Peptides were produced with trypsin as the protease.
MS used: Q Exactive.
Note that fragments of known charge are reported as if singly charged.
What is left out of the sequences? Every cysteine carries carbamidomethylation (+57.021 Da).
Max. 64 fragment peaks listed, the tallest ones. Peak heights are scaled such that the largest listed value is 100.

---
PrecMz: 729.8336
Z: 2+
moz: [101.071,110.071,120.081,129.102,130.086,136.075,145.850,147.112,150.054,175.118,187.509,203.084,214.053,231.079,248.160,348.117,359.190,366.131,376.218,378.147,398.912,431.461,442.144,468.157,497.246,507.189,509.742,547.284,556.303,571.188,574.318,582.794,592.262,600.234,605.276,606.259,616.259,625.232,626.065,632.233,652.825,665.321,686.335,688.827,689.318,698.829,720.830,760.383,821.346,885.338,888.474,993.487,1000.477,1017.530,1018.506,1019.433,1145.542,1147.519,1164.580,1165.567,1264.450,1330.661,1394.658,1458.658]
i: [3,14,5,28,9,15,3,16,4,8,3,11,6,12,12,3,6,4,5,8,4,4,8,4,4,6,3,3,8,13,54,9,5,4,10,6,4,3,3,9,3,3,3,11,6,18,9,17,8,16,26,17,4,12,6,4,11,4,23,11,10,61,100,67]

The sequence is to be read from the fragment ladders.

The precursor, m/z 729.8336 with charge state 2+, has neutral mass 1457.653 Da.

Here is the y series, read from the C-terminus and starting from water plus a proton (19.018):
y1 147.112: +128.094 = K
y2 248.160: +101.048 = T
y3 376.218: +128.058 = Q
y5 574.318: +198.100 = maybe P + T; order not shown
y? 760.383: +186.065 = maybe W, or A + D, or E + G; order not shown
y? 888.474: +128.091 = K
y? 1017.530: +129.056 = E
y? 1164.580: +147.050 = F
MH+ exceeds the last y ion by 294.08, corresponding to maybe M(+15.99) + M(+15.99)

For the b series, read from the N-terminus and start from a proton (1.007):
b? 442.144: +441.137 = an unresolved gap
b? 571.188: +129.044 = E
b? 885.338: +314.150 = maybe Q + W; order not shown

These singly charged ions give only part of the sequence: [294.08 Da]FEK[186.065 Da][198.100 Da]QTK.

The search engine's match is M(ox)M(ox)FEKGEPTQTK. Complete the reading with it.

294.08: M(ox)M(ox), 294.071 by calculation
186.065: GE, 186.064 by calculation
198.100: PT, 198.100 by calculation
Total: 1457.653 Da calculated, 1457.653 Da from the precursor.

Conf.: confident, 99%
Ion assignments: 101.071 = imm. Q | 120.081 = imm. F | 129.102 = y1-H2O | 130.086 = y1-NH3 | 147.112 = y1 | 231.079 = b2-CH4SO | 248.160 = y2 | 359.190 = y3-NH3 | 376.218 = y3 | 378.147 = b3-CH4SO | 442.144 = b3 | 507.189 = b4-CH4SO | 556.303 = y5-H2O | 571.188 = b4 | 574.318 = y5 | 582.794 = y10++ | 606.259 = b10++ | 686.335 = y6-NH3 | 720.830 = precursor-H2O++ | 760.383 = y7 | 821.346 = b7-CH4SO | 885.338 = b7 | 888.474 = y8 | 1000.477 = y9-NH3 | 1017.530 = y9 | 1164.580 = y10 | 1458.658 = precursor